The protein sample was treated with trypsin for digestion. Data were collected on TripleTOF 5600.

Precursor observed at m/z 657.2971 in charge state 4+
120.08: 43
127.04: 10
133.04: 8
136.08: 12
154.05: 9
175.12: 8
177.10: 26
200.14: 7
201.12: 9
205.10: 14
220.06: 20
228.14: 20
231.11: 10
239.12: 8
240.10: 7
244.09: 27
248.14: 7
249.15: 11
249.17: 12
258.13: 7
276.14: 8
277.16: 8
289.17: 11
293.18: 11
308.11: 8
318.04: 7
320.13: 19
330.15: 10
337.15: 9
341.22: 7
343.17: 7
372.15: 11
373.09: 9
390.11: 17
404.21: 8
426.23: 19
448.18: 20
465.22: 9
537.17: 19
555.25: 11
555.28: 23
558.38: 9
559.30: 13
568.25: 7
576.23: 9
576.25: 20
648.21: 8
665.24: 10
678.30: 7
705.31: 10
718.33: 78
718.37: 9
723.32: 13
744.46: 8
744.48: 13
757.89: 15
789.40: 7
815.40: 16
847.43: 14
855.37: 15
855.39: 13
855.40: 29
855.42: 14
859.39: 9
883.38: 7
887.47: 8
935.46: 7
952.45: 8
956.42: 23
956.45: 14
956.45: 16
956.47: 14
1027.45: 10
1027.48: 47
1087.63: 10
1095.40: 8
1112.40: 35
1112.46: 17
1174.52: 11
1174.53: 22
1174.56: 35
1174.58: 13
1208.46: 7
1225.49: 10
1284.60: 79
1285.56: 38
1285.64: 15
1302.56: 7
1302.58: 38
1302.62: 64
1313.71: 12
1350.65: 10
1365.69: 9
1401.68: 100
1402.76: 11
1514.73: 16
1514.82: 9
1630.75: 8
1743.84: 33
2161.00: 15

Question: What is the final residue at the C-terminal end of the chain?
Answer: R, that is, arginine.

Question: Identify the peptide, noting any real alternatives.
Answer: GFDQQFC[+57.0215]NDLVQFATHYEHNR
Estimated confidence: 0.99

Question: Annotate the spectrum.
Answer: y11 at 1401.68 | y10-18 at 1284.60 | y5 at 718.33 | y8 at 1027.48 | F immonium at 120.08 | y10-17 at 1285.56 | y10 at 1302.58 | b9 at 1112.40 | y14 at 1743.84 | int. DQ at 244.09 | a2 at 177.10 | y9 at 1174.53 | b4 at 448.18 | b5 at 576.25 | int. VQ at 228.14 | b3 at 320.13 | y3 at 426.23 | int. C[+57.0215]ND at 390.11 | y13^2 at 815.40 | y12 at 1514.73 | y17-18 at 2161.00 | y12^2 at 757.89 | y7 at 956.45 | b2 at 205.10 | y6 at 855.39 | b6 at 723.32 | Y immonium at 136.08 | y4 at 555.25 | y2 at 289.17 | b17-18^2 at 1027.45 | b10 at 1225.49 | b6-18 at 705.31 | y1 at 175.12 | b9-17 at 1095.40 | y15^2 at 952.45 | int. TH at 239.12 | int. VQ-28 at 200.14 | int. LVQ at 341.22 | y8^3 at 343.17 | b10-17 at 1208.46

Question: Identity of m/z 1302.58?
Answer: The annotation at m/z 1302.58 is y10, which stands for the last 10 residues (QFATHYEHNR), charge 1+.